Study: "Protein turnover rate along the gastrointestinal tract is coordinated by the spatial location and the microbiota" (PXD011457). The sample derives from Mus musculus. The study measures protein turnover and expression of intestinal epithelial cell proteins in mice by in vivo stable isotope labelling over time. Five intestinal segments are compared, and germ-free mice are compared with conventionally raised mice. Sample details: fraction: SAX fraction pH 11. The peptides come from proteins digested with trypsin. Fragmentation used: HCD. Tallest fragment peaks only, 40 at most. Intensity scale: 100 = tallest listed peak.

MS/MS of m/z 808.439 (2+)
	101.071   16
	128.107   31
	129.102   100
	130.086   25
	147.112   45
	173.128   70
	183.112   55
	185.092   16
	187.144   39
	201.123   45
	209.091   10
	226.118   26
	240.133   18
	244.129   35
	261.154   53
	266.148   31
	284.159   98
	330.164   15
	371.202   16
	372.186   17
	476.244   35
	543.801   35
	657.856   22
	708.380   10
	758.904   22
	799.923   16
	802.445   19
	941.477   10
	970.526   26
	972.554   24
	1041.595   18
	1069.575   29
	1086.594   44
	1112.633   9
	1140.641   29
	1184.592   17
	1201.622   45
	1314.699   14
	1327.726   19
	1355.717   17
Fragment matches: 147.112 y1 +K, 261.154 y2 +N, 476.244 y4 +SQ, 802.445 y7 +RVA, 972.554 y9 +GL, 1086.594 y10 +N, 543.801 y10^2, 1201.622 y11 +D, 1314.699 y12 +L, 657.856 y12^2, 708.380 y13^2 +T, 758.904 y14^2 +T, 201.123 b2 +VT, 970.526 b9, 1140.641 b11 +VA, 1355.717 b13 +SQ, 129.102 y1-H2O, 130.086 y1-NH3, 244.129 y2-NH3, 371.202 y3-H2O, 372.186 y3-NH3, 1069.575 y10-NH3, 1184.592 y11-NH3, 183.112 b2-H2O, 284.159 b3-H2O, 173.128 a2, 1112.633 a11, 1327.726 a13, 799.923 precursor-NH3^2, 330.164 int TLD, 101.071 imm. Q
Assignment: VTTLDNGLRVASQNK 0.99
Modified residues: none; Elemental formula: C67H118N22O24; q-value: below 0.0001; From protein: Mitochondrial-processing peptidase subunit alpha (Pmpca, Q9DC61); Location: 68-82; Precursor neutral mass: 1614.863 Da; Order not shown by the fragments: G7-L8, V10-A11, S12-Q13